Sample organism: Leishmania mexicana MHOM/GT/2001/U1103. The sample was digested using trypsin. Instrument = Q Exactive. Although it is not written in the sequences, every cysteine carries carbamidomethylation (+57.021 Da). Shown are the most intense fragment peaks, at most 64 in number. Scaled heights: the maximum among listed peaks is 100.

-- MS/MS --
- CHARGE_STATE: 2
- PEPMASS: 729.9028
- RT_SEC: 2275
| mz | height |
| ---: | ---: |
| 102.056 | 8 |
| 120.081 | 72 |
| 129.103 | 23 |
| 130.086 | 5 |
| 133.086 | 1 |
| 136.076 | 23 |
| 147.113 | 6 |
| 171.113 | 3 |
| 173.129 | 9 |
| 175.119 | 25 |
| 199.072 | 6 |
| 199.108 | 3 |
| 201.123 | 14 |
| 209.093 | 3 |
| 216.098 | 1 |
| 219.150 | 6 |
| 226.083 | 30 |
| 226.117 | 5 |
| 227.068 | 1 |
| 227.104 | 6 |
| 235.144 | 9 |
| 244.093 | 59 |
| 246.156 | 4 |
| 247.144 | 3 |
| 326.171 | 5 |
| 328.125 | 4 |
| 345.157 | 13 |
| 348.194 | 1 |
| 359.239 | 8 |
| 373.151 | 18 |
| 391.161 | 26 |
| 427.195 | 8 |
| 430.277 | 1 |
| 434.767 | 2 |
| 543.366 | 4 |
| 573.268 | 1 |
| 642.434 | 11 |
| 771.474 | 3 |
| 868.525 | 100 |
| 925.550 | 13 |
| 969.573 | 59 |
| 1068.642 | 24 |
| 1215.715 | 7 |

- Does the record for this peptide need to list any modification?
  Modifications to report: none.

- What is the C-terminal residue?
  Residue: arginine (R).

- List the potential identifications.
  ENFVTPEVLALAR [very strong, 99%]

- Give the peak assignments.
  175.119: y1+
246.156: y2+
359.239: y3+
430.277: y4+
543.366: y5+
642.434: y6+
771.474: y7+
868.525: y8+
434.767: y8++
969.573: y9+
1068.642: y10+
1215.715: y11+
244.093: b2+
391.161: b3+
226.083: b2-H2O+
227.068: b2-NH3+
373.151: b3-H2O+
573.268: b5-H2O+
102.056: a1+
216.098: a2+
171.113: int. TP-CO
173.129: int. VT-CO
199.108: int. TP
201.123: int. VT
209.093: int. PE-H2O
219.150: int. FV-CO
227.104: int. PE
247.144: int. FV
326.171: int. PEV
348.194: int. FVT
120.081: imm(F)

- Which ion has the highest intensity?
  The identity of the m/z 868.525 peak is y8+: the last 8 residues (PEVLALAR), charge 1+.

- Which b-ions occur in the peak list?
  b2 and b3.

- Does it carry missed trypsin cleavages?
  No missed sites.